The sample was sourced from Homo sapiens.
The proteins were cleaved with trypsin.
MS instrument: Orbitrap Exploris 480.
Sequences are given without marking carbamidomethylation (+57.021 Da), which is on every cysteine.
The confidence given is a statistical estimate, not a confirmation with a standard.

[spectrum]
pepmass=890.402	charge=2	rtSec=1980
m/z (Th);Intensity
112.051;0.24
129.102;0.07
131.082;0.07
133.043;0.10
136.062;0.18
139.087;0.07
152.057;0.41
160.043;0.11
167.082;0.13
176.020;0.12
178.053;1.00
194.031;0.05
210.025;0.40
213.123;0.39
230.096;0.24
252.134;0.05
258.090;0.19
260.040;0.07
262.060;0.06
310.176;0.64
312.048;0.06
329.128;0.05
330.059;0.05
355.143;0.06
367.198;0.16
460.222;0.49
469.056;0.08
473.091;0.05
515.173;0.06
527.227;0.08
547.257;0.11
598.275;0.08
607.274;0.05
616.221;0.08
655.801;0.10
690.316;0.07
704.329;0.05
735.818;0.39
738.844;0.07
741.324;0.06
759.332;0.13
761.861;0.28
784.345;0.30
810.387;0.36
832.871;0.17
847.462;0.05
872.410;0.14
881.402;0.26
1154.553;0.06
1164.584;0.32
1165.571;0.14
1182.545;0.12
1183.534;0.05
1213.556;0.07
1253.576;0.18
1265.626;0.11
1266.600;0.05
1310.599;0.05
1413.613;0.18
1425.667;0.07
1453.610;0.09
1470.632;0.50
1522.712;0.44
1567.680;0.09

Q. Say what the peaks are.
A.
213.123  y2 +PP
310.176  y3 +P
367.198  y4 +G
527.227  y5 +C
1164.584  y11
1265.626  y12 +T
1425.667  y13 +C
1522.712  y14 +P
761.861  y14^2+
810.387  y15^2+ +P
258.090  b2 +CP
355.143  b3 +P
515.173  b4 +C
616.221  b5 +T
1182.545  b10
1253.576  b11 +A
1413.613  b12 +C
1470.632  b13 +G
735.818  b13^2+
1567.680  b14 +P
784.345  b14^2+
832.871  b15^2+ +P
704.329  y13-H2O^2+
1453.610  b13-NH3
133.043  a1
230.096  a2
881.402  precursor-H2O^2+
252.134  int(GPP)

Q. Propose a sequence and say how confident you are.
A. {"CPPCTPERLAACGPPP": "99%"}

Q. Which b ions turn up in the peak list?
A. b2, b3, b4, b5, b10, b11, b12, b13, b14 and b15.

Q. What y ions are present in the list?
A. y2, y3, y4, y5, y11, y12, y13, y14 and y15.

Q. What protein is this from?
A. Insulin-like growth factor-binding protein 2 (IGFBP2, P18065), residues 42 to 57.

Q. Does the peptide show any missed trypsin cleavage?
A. Missed cleavage count: 1; located after R8.